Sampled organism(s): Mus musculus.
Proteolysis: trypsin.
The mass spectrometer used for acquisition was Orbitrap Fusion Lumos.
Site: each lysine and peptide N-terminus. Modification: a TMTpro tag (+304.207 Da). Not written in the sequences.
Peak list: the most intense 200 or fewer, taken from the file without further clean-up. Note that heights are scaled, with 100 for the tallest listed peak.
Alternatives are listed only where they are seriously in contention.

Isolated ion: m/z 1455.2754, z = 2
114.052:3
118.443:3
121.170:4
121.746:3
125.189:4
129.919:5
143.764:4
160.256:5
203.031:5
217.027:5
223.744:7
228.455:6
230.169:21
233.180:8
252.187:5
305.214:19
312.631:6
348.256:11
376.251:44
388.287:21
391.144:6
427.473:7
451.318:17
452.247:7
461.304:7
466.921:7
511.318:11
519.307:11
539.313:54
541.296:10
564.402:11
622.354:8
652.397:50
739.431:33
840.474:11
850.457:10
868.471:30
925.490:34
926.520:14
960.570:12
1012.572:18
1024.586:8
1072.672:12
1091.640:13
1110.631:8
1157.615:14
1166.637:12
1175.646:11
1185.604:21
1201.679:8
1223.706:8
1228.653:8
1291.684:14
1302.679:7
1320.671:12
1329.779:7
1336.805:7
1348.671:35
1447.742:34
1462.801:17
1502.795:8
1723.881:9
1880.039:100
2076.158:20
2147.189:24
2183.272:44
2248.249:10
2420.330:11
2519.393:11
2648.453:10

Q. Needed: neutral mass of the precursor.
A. Taking the proton mass 1.00728 off the m/z and then multiplying by 2 gives 2908.536 Da.

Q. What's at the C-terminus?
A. Aspartate [D].

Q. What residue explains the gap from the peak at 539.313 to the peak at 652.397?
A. The residue matching the gap of 113.084 is leucine or isoleucine (L/I), residue mass 113.084.

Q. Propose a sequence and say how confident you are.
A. AYLSEGPYYVKPVATTAVEGAD - 0.99

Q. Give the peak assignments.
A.
* 305.214 = whole tag
* 348.256 = a1
* 376.251 = b1
* 391.144 = y4
* 511.318 = a2
* 539.313 = b2
* 541.296 = PVATTA internal
* 652.397 = b3
* 739.431 = b4
* 840.474 = a5
* 850.457 = b5-H2O
* 868.471 = b5
* 925.490 = b6
* 1157.615 = a8
* 1166.637 = b16-NH3²⁺
* 1185.604 = b8
* 1320.671 = a9
* 1348.671 = b9
* 1447.742 = b10
* 1462.801 = y12
* 1880.039 = b11
* 2076.158 = b13
* 2147.189 = b14
* 2248.249 = b15
* 2420.330 = b17
* 2519.393 = b18
* 2648.453 = b19

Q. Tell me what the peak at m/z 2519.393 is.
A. m/z 2519.393 = b18; the first 18 residues (AYLSEGPYYVKPVATTAV), charge 1+.

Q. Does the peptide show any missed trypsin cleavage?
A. Missed sites: 0.